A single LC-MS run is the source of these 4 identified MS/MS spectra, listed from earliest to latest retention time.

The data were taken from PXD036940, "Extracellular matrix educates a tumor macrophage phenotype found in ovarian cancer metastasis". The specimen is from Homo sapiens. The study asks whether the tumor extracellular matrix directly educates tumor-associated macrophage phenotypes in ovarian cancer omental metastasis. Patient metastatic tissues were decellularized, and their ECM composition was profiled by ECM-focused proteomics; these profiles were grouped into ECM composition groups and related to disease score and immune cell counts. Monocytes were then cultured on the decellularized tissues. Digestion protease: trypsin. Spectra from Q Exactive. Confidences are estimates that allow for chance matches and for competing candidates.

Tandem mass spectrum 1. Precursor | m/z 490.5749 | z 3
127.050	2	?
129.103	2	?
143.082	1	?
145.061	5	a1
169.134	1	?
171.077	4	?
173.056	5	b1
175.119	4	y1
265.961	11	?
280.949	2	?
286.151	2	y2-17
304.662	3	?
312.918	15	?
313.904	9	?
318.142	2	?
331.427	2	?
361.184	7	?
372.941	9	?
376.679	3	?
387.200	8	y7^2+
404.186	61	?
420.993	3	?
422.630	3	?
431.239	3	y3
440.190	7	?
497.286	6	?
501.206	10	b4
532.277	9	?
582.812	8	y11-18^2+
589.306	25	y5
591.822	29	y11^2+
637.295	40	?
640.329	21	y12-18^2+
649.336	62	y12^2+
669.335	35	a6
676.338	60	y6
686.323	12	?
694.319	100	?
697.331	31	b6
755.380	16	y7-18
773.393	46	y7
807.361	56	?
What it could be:
1. [+43.0058]-EDGRPVPSGTQQR, 0.85
Molecular formula: C58H96N22O23; Intensity explained: 50%; Protein match: Basement membrane-specific heparan sulfate proteoglycan core protein (HSPG2, P98160); Stretches of unproven order: G3-R4, P5-V6, G9-T10

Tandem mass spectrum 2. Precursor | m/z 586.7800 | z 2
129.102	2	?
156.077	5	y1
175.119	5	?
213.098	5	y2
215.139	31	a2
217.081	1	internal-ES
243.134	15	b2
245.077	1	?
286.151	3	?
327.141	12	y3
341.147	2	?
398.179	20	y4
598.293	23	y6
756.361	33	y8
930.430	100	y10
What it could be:
1. IESSSASLANGH, 0.99
Molecular formula: C47H77N15O20; Intensity explained: 95%; Protein match: Basement membrane-specific heparan sulfate proteoglycan core protein (HSPG2, P98160); Stretches of unproven order: I1-E2, S5-A6, S7-L8

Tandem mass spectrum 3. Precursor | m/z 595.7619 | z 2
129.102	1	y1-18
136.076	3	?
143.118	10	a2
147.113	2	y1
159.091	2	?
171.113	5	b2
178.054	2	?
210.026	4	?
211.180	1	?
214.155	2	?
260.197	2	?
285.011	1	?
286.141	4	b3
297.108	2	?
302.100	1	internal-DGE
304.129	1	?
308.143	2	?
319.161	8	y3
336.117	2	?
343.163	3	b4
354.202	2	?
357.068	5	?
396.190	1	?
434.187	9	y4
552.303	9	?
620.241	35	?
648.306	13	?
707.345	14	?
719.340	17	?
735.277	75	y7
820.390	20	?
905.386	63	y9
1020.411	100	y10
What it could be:
1. GLDGLDGEDGDK, 0.99
Molecular formula: C47H75N13O23; Intensity explained: 67%; Protein match: Collagen alpha-3(VI) chain (COL6A3, P12111); Stretches of unproven order: G1-L2, D6-E8, G10-D11

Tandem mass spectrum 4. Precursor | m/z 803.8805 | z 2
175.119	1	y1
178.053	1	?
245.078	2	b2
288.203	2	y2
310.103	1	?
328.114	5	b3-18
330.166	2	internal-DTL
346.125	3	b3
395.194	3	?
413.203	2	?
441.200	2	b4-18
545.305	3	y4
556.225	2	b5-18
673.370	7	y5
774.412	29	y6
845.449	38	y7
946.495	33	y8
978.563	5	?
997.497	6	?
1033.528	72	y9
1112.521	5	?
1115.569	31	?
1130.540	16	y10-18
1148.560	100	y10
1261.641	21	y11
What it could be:
1. EDTLDSTATQQELR, 0.99
Molecular formula: C64H107N19O29; Intensity explained: 86%; Protein match: Myosin-11 (MYH11, P35749); Stretches of unproven order: E1-D2, Q11-E12